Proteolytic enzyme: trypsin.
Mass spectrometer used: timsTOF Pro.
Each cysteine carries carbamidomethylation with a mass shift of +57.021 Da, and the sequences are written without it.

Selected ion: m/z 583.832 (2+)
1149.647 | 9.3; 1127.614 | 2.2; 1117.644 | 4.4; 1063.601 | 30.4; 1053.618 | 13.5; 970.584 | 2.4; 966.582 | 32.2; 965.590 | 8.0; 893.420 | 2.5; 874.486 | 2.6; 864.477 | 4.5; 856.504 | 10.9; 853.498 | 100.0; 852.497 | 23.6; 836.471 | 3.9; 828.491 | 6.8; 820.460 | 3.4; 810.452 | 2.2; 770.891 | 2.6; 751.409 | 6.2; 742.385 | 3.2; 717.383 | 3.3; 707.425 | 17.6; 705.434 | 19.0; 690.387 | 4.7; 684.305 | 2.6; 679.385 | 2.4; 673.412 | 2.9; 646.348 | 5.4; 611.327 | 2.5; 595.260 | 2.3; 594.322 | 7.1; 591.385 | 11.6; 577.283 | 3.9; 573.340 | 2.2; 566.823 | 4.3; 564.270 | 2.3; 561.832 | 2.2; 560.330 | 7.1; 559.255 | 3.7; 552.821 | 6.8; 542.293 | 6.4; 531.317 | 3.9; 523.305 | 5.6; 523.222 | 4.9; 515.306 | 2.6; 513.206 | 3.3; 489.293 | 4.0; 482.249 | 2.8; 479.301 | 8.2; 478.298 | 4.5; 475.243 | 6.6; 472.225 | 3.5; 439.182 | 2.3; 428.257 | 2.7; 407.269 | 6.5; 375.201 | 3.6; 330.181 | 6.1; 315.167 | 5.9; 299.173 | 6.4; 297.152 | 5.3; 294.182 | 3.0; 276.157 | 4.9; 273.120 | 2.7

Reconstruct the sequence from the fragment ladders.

Precursor m/z = 583.832, charge = 2+, neutral mass = 1165.649 Da.

Stepping through the y ions from the C-terminus, beginning from water plus a proton (19.018):
y2 294.182: +275.164 = a gap that could be F + K
y3 407.269: +113.087 = L/I
y4 478.298: +71.029 = A
y5 591.385: +113.087 = L/I
y6 705.434: +114.049 = N
y7 852.497: +147.063 = F
y8 965.590: +113.093 = L/I
From: last y ion; to: whole peptide (MH+); difference: 201.07 = a gap that could be N + S

These singly charged ions give only part of the sequence: [201.07 Da]LFNLAL[275.164 Da]. L is written for L/I.

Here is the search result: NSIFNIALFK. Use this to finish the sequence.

201.07 Da is NS, whose residues add up to 201.075.
275.164 Da is FK, whose residues add up to 275.163.
Calculated mass 1165.650 Da; observed 1165.649 Da.

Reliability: 99%
Identified fragments:
y2+	294.182
b3-H2O+	297.152
b3+	315.167
y3+	407.269
y4+	478.298
b5-NH3+	559.255
y5+	591.385
y6+	705.434
b7-H2O+	742.385
y7+	852.497
y8+	965.590